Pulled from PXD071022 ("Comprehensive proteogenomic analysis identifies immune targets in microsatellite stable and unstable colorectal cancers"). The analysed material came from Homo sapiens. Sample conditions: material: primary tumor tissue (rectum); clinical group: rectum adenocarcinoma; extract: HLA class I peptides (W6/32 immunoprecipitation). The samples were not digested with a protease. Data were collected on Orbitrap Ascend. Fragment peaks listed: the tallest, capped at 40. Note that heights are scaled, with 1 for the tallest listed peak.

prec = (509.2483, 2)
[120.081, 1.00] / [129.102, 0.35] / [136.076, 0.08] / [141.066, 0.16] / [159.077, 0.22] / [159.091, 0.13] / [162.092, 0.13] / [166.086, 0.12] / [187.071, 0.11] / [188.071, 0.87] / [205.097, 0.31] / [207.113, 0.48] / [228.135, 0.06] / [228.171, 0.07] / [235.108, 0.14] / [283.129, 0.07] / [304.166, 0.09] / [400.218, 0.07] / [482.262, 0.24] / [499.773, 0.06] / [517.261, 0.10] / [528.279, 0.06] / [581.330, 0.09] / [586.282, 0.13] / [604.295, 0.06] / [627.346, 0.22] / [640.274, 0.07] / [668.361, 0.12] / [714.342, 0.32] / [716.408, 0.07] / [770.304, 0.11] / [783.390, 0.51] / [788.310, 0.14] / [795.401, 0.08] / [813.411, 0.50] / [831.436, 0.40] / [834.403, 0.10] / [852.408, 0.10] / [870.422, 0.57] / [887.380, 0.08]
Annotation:
  120.081 F immonium
  166.086 y1
  207.113 a2
  228.171 int VK
  235.108 b2
  482.262 y4
  581.330 y5
  668.361 y6
  783.390 y7
  834.403 b8-H2O
  852.408 b8
  870.422 y8
Match: FSDSVKSTF
Estimated probability: 99%
Precursor error: +0.6 ppm | Order not shown by the fragments: K6-T8
Probable second peptide in the scan: GEDGKVQVW, 2+, precursor 509.25. Ions: b2 187.071, y1 205.097, y2 304.166, b6 586.282, b7 714.342, y6 716.408, b8 813.411, y7 831.436